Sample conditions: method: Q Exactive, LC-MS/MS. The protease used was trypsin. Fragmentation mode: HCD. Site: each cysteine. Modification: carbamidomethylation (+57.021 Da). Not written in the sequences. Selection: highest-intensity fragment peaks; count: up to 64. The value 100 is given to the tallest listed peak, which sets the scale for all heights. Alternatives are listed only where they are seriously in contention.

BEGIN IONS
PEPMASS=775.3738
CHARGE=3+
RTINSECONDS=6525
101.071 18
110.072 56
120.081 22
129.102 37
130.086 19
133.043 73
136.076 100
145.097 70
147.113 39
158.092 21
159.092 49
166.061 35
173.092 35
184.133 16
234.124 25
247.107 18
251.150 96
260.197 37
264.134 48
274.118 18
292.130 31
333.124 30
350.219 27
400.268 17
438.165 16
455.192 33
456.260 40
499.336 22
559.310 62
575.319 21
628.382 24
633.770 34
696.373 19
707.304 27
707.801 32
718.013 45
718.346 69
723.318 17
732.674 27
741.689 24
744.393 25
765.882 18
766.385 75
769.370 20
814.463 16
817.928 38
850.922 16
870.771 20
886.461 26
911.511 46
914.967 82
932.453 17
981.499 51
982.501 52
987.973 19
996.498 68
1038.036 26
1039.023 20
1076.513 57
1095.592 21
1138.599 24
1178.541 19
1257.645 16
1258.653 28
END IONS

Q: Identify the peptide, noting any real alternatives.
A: TACYGHFGRSEFPWEVPRK
Estimated probability: 99%

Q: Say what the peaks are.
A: 110.072 [H immonium], 120.081 [F immonium], 129.102 [y1-H2O], 130.086 [y1-NH3], 133.043 [C(cam) immonium], 136.076 [Y immonium], 145.097 [a2], 147.113 [y1], 159.092 [W immonium], 173.092 [b2], 333.124 [b3], 400.268 [y3], 456.260 [y7^2+], 499.336 [y4], 628.382 [y5], 633.770 [b11^2+], 707.304 [b12^2+], 707.801 [b12^2+ iso1], 718.013 [y17^3+], 718.346 [y17^3+ iso1], 741.689 [y18^3+], 744.393 [y12^2+], 769.370 [p-H2O^3+], 814.463 [y6], 817.928 [y13^2+], 886.461 [y14^2+], 911.511 [y7], 914.967 [y15^2+], 996.498 [y16^2+], 1076.513 [y17^2+]